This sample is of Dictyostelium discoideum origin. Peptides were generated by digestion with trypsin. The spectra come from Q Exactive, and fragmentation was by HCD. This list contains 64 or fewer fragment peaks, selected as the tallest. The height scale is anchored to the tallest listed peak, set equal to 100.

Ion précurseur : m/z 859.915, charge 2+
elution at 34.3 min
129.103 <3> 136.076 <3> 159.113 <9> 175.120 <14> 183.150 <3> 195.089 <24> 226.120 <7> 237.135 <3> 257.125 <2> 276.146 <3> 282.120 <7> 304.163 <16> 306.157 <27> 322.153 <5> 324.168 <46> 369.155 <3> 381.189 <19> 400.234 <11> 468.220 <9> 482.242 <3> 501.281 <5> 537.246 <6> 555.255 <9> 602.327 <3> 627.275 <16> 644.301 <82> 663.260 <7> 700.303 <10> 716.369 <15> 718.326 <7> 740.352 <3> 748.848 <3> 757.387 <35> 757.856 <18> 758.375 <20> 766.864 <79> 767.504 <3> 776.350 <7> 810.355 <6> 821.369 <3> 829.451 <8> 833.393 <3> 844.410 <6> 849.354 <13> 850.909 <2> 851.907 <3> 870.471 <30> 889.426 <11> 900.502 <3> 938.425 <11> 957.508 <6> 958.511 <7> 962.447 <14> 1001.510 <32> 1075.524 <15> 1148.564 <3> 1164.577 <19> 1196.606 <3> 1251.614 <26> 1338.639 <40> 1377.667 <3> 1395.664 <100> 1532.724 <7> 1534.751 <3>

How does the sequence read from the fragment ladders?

At charge 2+, a precursor m/z of 859.915 gives a neutral mass of 1717.815 Da.

y series | from C-terminus | start H2O + H+ (19.018):
y1 175.120: +156.102 = R
y2 304.163: +129.043 = E
y? 644.301: +340.138 = a gap of unknown composition
y? 757.387: +113.086 = L/I
y? 870.471: +113.084 = L/I
y? 1001.510: +131.039 = M
y? 1164.577: +163.067 = Y
y? 1251.614: +87.037 = S
y? 1338.639: +87.025 = S
y? 1395.664: +57.025 = G
y? 1532.724: +137.060 = H
Going from the last y ion to the whole peptide (MH+): 186.10 = a gap (could be W, or S + V, in either order)

Take a proton (1.007) as the start and read the b series from the N-terminus:
b? 324.168: +323.161 = a gap of unknown composition
b? 381.189: +57.021 = G
b? 468.220: +87.031 = S
b? 555.255: +87.035 = S
b? 718.326: +163.071 = Y
b? 849.354: +131.028 = M
b? 962.447: +113.093 = L/I
b? 1075.524: +113.077 = L/I

What the steps support is [186.10 Da]HGSSYMLL[340.138 Da]ER; they leave the rest open. L stands for leucine or isoleucine, which have the same mass.

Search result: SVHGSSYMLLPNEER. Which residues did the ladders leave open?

186.10 = SV (calculated 186.100)
340.138 = PNE (calculated 340.138)
Calculated mass 1717.809 Da; observed 1717.815 Da.

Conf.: 0.99
Assigned peaks: [(175.120, "y1 +R"), (304.163, "y2 +E"), (644.301, "y5 +PNE"), (757.387, "y6 +L"), (870.471, "y7 +L"), (1001.510, "y8 +M"), (1164.577, "y9 +Y"), (1251.614, "y10 +S"), (1338.639, "y11 +S"), (1395.664, "y12 +G"), (1532.724, "y13 +H"), (766.864, "y13(2+)"), (324.168, "b3 +SVH"), (381.189, "b4 +G"), (468.220, "b5 +S"), (555.255, "b6 +S"), (718.326, "b7 +Y"), (849.354, "b8 +M"), (962.447, "b9 +L"), (1075.524, "b10 +L"), (627.275, "y5-NH3"), (757.856, "y13-H2O(2+)"), (306.157, "b3-H2O"), (537.246, "b6-H2O"), (700.303, "b7-H2O"), (159.113, "a2"), (821.369, "a8"), (850.909, "precursor-H2O(2+)"), (195.089, "internal HG"), (237.135, "internal VH"), (282.120, "internal HGS"), (369.155, "internal HGSS"), (136.076, "imm. Y")]